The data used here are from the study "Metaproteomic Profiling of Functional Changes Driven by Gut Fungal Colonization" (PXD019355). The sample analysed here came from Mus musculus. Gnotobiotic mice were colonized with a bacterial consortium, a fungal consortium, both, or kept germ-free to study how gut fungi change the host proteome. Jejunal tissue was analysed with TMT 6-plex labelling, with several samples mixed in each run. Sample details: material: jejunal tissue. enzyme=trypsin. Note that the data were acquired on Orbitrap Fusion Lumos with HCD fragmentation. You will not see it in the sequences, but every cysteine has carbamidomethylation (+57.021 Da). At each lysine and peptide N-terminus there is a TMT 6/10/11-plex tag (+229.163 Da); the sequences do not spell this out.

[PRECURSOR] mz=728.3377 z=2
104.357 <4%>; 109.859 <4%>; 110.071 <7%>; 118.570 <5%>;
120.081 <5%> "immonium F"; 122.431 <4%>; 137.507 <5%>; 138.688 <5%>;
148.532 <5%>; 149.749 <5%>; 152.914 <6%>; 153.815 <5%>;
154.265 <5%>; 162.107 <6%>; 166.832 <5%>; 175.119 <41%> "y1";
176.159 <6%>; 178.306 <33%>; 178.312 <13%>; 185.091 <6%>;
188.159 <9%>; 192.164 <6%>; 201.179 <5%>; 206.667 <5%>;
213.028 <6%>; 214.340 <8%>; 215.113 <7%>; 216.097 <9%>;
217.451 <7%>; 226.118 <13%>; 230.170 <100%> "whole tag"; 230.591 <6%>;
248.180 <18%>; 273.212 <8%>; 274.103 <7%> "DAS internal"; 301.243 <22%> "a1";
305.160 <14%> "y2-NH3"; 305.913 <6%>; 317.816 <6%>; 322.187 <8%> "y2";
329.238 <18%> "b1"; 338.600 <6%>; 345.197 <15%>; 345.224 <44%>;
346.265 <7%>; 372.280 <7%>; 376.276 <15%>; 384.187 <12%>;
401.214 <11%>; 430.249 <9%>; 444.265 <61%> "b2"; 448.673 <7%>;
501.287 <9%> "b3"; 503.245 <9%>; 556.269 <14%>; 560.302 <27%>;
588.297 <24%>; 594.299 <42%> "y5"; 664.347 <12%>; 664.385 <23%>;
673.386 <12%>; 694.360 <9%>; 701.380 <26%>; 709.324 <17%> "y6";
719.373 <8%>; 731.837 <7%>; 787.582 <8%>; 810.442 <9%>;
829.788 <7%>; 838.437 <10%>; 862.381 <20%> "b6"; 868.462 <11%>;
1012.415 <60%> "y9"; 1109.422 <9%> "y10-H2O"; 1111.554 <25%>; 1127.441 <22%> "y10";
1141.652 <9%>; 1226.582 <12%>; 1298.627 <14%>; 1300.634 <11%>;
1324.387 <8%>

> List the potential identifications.
VN(deam)GMDDASNFR, 99%

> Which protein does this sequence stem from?
Unconventional myosin-Ia (Myo1a, O88329), residues 235 to 245.

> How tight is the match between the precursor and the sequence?
Computed m/z 728.3404, giving -3.7 ppm error.